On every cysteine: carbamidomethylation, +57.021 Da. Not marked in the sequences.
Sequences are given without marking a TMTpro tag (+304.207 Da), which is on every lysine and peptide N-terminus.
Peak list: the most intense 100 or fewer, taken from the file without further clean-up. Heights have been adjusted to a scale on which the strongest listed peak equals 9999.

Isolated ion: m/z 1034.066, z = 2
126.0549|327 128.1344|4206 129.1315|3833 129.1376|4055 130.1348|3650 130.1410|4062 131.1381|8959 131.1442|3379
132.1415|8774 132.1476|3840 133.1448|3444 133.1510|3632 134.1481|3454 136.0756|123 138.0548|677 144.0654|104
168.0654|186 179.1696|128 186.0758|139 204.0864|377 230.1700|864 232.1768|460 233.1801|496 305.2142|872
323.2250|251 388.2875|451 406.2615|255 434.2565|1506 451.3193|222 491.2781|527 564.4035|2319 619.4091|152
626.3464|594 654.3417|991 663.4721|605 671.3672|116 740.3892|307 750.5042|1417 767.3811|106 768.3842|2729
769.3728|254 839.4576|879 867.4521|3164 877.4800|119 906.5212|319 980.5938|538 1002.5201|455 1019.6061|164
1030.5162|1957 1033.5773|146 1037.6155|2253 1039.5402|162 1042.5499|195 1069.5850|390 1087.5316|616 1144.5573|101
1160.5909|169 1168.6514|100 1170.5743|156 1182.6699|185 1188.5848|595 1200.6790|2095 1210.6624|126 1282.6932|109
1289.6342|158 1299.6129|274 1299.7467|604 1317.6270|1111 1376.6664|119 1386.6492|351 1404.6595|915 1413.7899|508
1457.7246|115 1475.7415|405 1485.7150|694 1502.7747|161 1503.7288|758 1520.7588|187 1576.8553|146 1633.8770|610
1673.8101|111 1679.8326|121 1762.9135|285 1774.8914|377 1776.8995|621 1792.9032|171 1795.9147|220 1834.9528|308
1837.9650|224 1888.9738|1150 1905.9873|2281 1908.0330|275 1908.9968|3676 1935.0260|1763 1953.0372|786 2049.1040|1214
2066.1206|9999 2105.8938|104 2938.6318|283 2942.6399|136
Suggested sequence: EGYNVYGTESVKI
Probability: 0.99
Modified residues: only the fixed ones | Share of listed intensity explained: 74% | Taxon: Rattus norvegicus | Precursor neutral mass: 2066.117 Da | Order not fixed by the main ion series: K12-I13
Fragment assignments: 128.1344 reporter ion, 129.1315 reporter ion, 129.1376 reporter ion, 130.1348 reporter ion, 130.1410 reporter ion, 131.1381 reporter ion, 131.1442 reporter ion, 132.1415 reporter ion, 132.1476 reporter ion, 133.1448 reporter ion, 133.1510 reporter ion, 134.1481 reporter ion, 136.0756 immonium Y, 305.2142 tag ion, 406.2615 a1, 434.2565 b1, 491.2781 b2, 564.4035 y2, 619.4091 int(SVK), 626.3464 a3, 654.3417 b3, 663.4721 y3, 740.3892 a4, 750.5042 y4, 768.3842 b4, 839.4576 a5, 867.4521 b5, 980.5938 y6, 1002.5201 a6, 1019.6061 y7-H2O, 1030.5162 b6, 1037.6155 y7, 1087.5316 b7, 1160.5909 a8, 1170.5743 b8-H2O, 1182.6699 y8-H2O, 1188.5848 b8, 1200.6790 y8, 1289.6342 a9, 1299.6129 b9-H2O, 1299.7467 y9, 1317.6270 b9, 1376.6664 a10, 1386.6492 b10-H2O, 1404.6595 b10, 1413.7899 y10, 1475.7415 a11, 1485.7150 b11-H2O, 1503.7288 b11, 1576.8553 y11, 1633.8770 y12

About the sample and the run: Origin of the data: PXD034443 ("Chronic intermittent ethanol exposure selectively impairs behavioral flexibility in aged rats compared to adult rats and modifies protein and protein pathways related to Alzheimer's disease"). The sample was sourced from Rattus norvegicus. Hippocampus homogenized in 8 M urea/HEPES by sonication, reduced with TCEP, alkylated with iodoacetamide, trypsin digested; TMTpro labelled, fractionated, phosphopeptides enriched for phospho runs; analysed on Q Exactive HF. Experimental condition: material: hippocampus; time: aged (70 weeks old at start); tmt mix: ethanol gavage and water gavage rats; fraction: 23. The proteins were cleaved with trypsin. Data were collected on Q Exactive HF.